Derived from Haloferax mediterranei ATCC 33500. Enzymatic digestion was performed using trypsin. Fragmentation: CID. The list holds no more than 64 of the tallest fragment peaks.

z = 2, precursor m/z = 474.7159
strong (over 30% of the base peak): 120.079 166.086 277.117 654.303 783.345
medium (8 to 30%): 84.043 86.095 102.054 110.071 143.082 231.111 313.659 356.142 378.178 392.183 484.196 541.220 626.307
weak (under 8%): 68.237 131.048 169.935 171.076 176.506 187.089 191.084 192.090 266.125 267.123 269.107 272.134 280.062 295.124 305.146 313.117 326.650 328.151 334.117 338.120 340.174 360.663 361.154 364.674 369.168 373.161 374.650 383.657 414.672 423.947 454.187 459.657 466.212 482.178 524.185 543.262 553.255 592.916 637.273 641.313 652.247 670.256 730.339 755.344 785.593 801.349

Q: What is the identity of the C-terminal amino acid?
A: Phenylalanine, F.

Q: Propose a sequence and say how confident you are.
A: SMHQGIEF - confident, 99%

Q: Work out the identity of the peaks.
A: 84.043 immonium E-H2O | 86.095 immonium L/I | 102.054 immonium E | 110.071 immonium H | 120.079 immonium F | 166.086 y1 | 191.084 a2 | 266.125 int(HQ) | 269.107 int(MH) | 277.117 y2-H2O | 295.124 y2 | 356.142 b3 | 383.657 b7-NH3²⁺ | 454.187 int(MHQG) | 484.196 b4 | 524.185 b5-NH3 | 541.220 b5 | 626.307 a6 | 637.273 b6-NH3 | 654.303 b6 | 783.345 b7

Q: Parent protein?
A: PHA granule-associated protein PhaP (phaP, I3R9Z2), residues 25 to 32.